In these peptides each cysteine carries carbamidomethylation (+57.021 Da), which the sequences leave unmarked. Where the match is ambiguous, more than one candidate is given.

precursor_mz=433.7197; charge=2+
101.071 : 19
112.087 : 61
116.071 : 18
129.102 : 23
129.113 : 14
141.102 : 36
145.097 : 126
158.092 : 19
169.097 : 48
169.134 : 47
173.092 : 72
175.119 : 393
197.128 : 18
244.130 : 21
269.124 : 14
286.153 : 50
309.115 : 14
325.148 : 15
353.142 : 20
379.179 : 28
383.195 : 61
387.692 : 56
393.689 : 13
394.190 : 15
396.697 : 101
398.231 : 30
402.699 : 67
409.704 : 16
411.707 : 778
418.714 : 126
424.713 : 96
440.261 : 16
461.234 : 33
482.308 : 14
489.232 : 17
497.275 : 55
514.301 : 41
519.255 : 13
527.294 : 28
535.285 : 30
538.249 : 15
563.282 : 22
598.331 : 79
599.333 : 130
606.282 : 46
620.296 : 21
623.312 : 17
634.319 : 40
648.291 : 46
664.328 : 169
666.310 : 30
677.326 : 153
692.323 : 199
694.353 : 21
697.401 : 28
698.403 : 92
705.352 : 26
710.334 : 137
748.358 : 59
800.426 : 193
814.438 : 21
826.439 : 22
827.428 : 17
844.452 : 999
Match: none found
Measured neutral mass: 865.425 Da

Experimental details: Species of origin: Saccharomyces cerevisiae. Sample conditions: material: mitochondria. Proteins were subjected to digestion with trypsin. Instrument of acquisition: Orbitrap Exploris 480.